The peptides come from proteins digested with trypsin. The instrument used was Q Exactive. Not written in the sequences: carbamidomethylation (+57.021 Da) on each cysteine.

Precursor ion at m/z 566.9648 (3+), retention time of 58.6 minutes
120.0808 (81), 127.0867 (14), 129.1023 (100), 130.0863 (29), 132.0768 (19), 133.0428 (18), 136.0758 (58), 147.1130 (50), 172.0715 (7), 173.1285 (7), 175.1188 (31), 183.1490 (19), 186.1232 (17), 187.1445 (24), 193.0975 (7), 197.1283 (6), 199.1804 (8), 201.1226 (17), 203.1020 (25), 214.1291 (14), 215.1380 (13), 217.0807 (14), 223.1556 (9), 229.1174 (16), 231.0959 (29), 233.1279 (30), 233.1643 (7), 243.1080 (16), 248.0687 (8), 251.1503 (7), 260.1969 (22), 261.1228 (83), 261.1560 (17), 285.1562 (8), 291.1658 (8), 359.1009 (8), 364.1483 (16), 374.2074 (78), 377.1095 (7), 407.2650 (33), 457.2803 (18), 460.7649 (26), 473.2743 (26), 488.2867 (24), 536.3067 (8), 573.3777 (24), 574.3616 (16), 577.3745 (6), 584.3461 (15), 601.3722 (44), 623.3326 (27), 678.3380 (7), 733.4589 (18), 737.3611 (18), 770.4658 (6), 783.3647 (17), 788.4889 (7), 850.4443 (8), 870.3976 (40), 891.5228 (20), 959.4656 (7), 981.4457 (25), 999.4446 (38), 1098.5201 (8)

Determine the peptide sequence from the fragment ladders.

The neutral mass of the precursor (m/z 566.9648, 3+) is 1697.873 Da.

y series | from C-terminus | start H2O + H+ (19.018):
y1 147.1130: +128.0952 = K
y2 260.1969: +113.0839 = L/I
y3 407.2650: +147.0681 = F
y4 536.3067: +129.0417 = E
y5 623.3326: +87.0259 = S
y6 783.3647: +160.0321 = C(+57.02)
y7 870.3976: +87.0329 = S
y8 999.4446: +129.0470 = E
y9 1098.5201: +99.0755 = V
Spacing between the final y ion and MH+: 600.36 = an unread stretch

b-ion ladder, read starting at the N-terminus, from a single proton (1.007):
b(n) 488.2867: +487.2794 = an unread stretch
b(n) 601.3722: +113.0855 = L/I

Together the steps give [gap 487.2794]LVESCSEFLK, with each open stretch written as its mass. L stands for leucine or isoleucine, which have the same mass.

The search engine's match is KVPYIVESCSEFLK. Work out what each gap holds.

487.2794 = KVPY (calculated 487.279)
The peptide's calculated mass is 1697.870 Da.

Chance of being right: 99%
Peak assignments: y1-H2O 129.1023, immonium F 120.0808, internal PYI 374.2074, immonium Y 136.0758, y1 147.1130, b5 601.3722, y7 870.3976, y8 999.4446, y3 407.2650, y1-NH3 130.0863, y5 623.3326, internal VPYI 473.2743, b4 488.2867, a5 573.3777, y2 260.1969, immonium C(cam) 133.0428, y6 783.3647, internal SEF 364.1483, b5-NH3 584.3461, y4 536.3067, internal ESC-H2O 359.1009, y9 1098.5201, internal ESC 377.1095